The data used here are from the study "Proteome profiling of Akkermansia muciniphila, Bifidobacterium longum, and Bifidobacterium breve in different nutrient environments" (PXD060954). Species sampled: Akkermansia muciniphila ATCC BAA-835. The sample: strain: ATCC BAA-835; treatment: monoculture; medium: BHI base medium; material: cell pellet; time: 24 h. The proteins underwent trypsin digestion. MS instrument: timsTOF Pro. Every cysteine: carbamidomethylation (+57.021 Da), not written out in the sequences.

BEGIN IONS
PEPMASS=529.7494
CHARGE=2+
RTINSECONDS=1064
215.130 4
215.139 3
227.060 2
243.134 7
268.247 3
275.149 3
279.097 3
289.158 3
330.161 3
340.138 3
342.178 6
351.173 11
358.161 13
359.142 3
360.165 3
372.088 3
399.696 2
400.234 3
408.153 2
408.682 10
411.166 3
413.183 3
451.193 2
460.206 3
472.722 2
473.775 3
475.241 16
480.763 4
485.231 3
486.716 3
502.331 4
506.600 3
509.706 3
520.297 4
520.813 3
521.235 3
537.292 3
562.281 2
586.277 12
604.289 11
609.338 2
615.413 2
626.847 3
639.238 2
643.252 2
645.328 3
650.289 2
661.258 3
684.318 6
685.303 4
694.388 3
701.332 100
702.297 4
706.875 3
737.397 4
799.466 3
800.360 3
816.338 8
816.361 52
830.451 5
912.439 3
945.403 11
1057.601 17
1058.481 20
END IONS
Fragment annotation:
* 289.16 = y2 +NR
* 475.24 = y3 +W
* 604.29 = y4 +E
* 701.33 = y5 +P
* 351.17 = y5 2+
* 816.36 = y6 +D
* 408.68 = y6 2+
* 945.40 = y7 +E
* 243.13 = b2 +LE
* 358.16 = b3 +D
* 586.28 = y4-H2O
* 684.32 = y5-NH3
* 215.14 = a2
* 330.16 = a3
* 521.24 = p-NH3 2+
* 1058.48 = p
* 413.18 = int PEW
Leading candidate: LEDPEWNR
Assignment confidence: 0.99
PTMs: none; Chemical formula: C46H67N13O16; Monoisotopic mass: 1057.4829 Da; Precursor mass error: +1.3 ppm; Intensity explained: 64%; Bond coverage: 6 of 7; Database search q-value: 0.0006; From protein: Twitching motility protein (Amuc_0165, B2ULW5); Location: 63-70; Specificity: one end was not made by the enzyme; Residues whose order the peaks leave open: N7-R8